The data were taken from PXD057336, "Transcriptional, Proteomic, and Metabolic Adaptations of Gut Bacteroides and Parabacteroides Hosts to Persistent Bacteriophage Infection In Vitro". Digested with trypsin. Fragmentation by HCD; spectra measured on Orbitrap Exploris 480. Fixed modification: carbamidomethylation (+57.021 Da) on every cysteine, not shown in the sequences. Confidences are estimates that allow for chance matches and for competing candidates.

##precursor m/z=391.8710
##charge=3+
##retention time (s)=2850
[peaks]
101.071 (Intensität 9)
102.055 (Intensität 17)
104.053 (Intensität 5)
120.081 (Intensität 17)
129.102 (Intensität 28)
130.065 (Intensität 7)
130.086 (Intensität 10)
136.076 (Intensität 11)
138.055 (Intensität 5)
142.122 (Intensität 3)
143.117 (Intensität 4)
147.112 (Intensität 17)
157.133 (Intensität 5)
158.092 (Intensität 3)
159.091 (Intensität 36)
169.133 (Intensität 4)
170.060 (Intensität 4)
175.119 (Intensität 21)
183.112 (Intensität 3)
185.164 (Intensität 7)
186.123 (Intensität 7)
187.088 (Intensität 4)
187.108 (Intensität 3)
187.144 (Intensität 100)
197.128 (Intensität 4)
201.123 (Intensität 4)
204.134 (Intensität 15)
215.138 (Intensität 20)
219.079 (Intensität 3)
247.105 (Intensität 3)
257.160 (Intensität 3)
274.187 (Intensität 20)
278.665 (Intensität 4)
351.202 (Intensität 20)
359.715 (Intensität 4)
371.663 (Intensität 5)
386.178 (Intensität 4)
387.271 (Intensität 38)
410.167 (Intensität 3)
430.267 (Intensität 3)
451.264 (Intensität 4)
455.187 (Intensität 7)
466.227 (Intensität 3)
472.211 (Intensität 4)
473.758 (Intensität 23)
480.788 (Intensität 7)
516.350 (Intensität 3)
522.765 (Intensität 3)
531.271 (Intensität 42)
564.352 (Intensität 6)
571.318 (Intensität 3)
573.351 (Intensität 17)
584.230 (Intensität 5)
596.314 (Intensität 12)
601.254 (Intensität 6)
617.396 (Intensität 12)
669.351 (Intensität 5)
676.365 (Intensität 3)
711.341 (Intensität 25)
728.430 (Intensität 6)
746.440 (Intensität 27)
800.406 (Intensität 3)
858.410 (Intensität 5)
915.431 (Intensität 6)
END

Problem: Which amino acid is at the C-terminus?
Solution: Arginine, symbol R.

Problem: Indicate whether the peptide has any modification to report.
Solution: Modifications to report: none.

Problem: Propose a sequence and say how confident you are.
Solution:
#1 KDNNEWLVR | 0.99

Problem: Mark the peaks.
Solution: 102.055 (imm E) | 158.092 (y1-NH3) | 159.091 (imm W) | 175.119 (y1) | 257.160 (y2-NH3) | 274.187 (y2) | 278.665 (y4-NH3 2+) | 387.271 (y3) | 455.187 (b4-NH3) | 472.211 (b4) | 573.351 (y4) | 584.230 (b5-NH3) | 601.254 (b5)

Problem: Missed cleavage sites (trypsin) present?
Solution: Yes: after K1 (1 in all).